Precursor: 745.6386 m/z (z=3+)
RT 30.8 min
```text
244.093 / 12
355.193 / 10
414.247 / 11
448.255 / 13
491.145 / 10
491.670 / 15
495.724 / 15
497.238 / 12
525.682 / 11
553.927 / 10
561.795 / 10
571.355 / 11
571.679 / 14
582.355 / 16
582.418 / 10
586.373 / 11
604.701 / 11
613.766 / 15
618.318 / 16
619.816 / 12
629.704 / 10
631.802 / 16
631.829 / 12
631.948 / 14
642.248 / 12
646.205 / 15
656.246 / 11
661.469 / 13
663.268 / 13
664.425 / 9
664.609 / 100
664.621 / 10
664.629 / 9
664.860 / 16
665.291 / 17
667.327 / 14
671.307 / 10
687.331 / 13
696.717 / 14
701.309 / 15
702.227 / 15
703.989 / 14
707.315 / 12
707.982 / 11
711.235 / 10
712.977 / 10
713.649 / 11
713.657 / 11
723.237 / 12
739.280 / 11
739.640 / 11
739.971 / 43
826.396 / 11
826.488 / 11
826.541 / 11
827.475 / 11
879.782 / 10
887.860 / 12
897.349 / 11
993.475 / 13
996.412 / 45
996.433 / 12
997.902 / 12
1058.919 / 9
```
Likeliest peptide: ENPY(ph)GEDDNKS(ph)PFPLQPK, 90%
Modified residues: phosphorylation on Y4 and phosphorylation on S11; Molecular formula: C92H137N23O38P2; Calculated mass: 2233.8970 Da; Precursor mass error: -1.4 ppm; Matched intensity: 35%; Bond coverage: 5 of 17; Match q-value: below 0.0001; Protein: Integrator complex subunit 14 (INTS14, Q96SY0); Residues: 377-394; Protein's organism: Homo sapiens; Residues the ladder does not order: E1-N2, P3-D8, N9-K10, P12-F13, P14-K18
Ion assignments: b(2) at 244.093, y(3)-NH3 at 355.193, y(8)-H3PO4++ at 448.255, y(8)++ at 497.238, y(5) at 582.355, y(10)++ at 618.318, y(16)+++ at 664.609, b(11)-NH3++ at 696.717, parent-H3PO4+++ at 712.977, parent-H2O+++ at 739.640, parent-NH3+++ at 739.971, y(7) at 826.488, y(8) at 993.475, y(16)++ at 996.412

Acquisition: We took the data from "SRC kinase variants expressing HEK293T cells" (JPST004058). Sample: Homo sapiens. The digesting enzyme was trypsin.